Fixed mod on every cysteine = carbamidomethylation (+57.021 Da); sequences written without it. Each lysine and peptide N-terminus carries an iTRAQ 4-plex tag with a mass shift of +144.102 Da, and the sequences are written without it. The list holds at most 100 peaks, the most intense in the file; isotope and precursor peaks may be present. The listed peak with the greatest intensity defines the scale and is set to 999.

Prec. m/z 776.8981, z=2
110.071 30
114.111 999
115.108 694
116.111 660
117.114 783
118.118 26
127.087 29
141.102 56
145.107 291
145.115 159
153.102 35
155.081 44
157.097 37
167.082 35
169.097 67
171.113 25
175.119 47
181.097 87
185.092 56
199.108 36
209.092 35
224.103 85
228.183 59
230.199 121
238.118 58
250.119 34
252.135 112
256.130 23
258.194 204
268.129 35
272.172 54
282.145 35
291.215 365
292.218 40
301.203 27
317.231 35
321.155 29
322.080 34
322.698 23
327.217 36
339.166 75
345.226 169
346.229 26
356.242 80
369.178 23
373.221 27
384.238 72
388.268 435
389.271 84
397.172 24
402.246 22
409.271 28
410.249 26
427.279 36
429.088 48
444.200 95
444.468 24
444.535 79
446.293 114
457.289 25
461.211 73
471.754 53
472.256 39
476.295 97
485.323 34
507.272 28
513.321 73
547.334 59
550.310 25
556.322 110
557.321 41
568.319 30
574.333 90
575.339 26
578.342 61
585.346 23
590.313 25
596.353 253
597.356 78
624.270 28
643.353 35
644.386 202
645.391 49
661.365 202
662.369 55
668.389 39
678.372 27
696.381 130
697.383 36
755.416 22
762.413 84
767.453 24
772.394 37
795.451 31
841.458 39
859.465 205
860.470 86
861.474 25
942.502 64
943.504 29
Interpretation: LSPAT[+79.9663]PTSEGPK
Reliability: confident
Modified residues: phosphorylation on T5; Elemental formula: C59[13C]6H110N15[15N]2O24P; Monoisotopic mass: 1551.7789 Da; Matched intensity: 70%; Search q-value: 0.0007; Protein: Zinc finger protein 687 (ZNF687, Q8N1G0); Residues: 373-384; Species: Homo sapiens; Precursor neutral mass: 1551.782 Da
Ions assigned:
tag reporter	114.111
tag reporter	115.108
tag reporter	116.111
tag reporter	117.114
tag reporter iso1	118.118
int GP-CO	127.087
int PA-CO	141.102
int GP	155.081
int SP-CO	157.097
int SP-H2O	167.082
int PA	169.097
int PT-CO	171.113
int PT-H2O	181.097
int SP	185.092
int PT	199.108
a1	230.199
int SPA-H2O	238.118
int SPA	256.130
b1	258.194
y1	291.215
y1 iso1	292.218
a2	317.231
b2-H2O	327.217
b2	345.226
b2 iso1	346.229
y2	388.268
y2 iso1	389.271
y3-H2O	427.279
y8-H3PO4++	471.754
y8-H3PO4++ iso1	472.256
a4	485.323
y9-H3PO4++	507.272
b4	513.321
y4-H2O	556.322
y4-H2O iso1	557.321
y4	574.333
y4 iso1	575.339
b5-H3PO4	596.353
b5-H3PO4 iso1	597.356
y5-H2O	643.353
y5	661.365
y5 iso1	662.369
y6	762.413
y7-H2O	841.458
y7	859.465
y7 iso1	860.470
y7 iso2	861.474
y8-H3PO4	942.502
y8-H3PO4 iso1	943.504

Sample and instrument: The analysed material came from Homo sapiens. Conditions of this sample: strain: HCT116; material: cells; extract: IMAC phosphopeptide enrichment; itraq mix: metastatic clone (116, 117) and non-metastatic parent clone (114, 115). Cleaved with trypsin. Data acquired on LTQ Orbitrap Velos.